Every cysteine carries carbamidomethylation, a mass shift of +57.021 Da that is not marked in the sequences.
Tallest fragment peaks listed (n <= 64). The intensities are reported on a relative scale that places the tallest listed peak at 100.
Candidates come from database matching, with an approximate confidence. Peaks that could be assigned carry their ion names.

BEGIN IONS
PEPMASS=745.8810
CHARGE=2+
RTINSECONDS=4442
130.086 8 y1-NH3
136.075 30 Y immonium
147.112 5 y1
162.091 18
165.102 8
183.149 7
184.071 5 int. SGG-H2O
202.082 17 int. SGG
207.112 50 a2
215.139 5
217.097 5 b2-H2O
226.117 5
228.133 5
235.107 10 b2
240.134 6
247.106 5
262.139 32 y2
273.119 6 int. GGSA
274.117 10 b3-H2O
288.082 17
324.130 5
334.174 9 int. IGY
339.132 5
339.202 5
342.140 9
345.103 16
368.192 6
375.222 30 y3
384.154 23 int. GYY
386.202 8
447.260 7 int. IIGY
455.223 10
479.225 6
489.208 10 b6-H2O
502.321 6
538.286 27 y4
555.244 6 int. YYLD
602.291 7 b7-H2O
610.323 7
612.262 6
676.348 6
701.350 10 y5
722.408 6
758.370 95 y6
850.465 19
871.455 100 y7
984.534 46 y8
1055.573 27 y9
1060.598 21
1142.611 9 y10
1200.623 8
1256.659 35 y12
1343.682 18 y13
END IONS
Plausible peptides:
1) FSGGSAIIGYYLDK | very high
Mods: none
Chemical formula: C70H103N15O21
Calculated monoisotopic mass: 1489.7453 Da
Precursor error: +1.4 ppm
Taxon: Mus musculus
Measured neutral mass: 1489.747 Da

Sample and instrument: The sample under study is from Mus musculus. Conditions of this sample: material: soleus muscle fiber sarcoplasm, laser-microdissected; extract: tryptic digest. Proteolytic enzyme: trypsin. MS used: Q Exactive.